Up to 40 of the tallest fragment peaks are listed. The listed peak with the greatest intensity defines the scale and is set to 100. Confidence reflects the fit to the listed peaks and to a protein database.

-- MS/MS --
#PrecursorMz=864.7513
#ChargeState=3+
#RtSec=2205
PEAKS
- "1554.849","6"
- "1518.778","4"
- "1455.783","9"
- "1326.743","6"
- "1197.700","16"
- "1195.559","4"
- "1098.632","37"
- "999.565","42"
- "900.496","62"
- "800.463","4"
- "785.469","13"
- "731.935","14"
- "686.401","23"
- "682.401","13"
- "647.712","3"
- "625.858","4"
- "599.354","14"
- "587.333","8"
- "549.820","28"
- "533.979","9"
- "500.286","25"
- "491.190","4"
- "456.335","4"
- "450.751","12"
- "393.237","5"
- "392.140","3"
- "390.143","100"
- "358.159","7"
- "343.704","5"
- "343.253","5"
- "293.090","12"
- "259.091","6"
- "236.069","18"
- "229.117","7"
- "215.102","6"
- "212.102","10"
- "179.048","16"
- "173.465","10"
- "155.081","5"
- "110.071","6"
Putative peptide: [+229.1629]-VGGSGVVDVVVEEVFNGDGGTPGGC[+57.0215] - 99%
Elemental formula: C107[13C]4H175N28[15N]O40S | Theoretical neutral mass: 2591.2376 Da | Error: -2.1 ppm | Share of listed intensity explained: 71% | Bond coverage: 15 of 24 | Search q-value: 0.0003 | Source protein: Glucoamylase (CTHT_0020730, G0S3E5) | Residues: 639-663 | Protein's organism: Chaetomium thermophilum | Precursor neutral mass: 2591.232 Da | Residues the ladder does not order: V1-G5, F15-G20
Fragment matches: 155.081: internal-PG; 179.048: y1; 212.102: internal-PGG; 215.102: internal-VD; 229.117: internal-VE; 236.069: y2; 259.091: internal-EE; 293.090: y3; 358.159: internal-VEE; 390.143: y4; 491.190: y5; 587.333: b5; 686.401: b6; 785.469: b7; 900.496: b8; 999.565: b9; 1098.632: b10; 1197.700: b11; 1326.743: b12; 1455.783: b13; 1554.849: b14

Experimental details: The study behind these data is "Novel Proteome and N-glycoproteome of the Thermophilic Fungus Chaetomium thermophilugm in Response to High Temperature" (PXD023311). Species of origin: Thermochaetoides thermophila. The sample was digested using trypsin. Measured on Q Exactive Plus (HCD).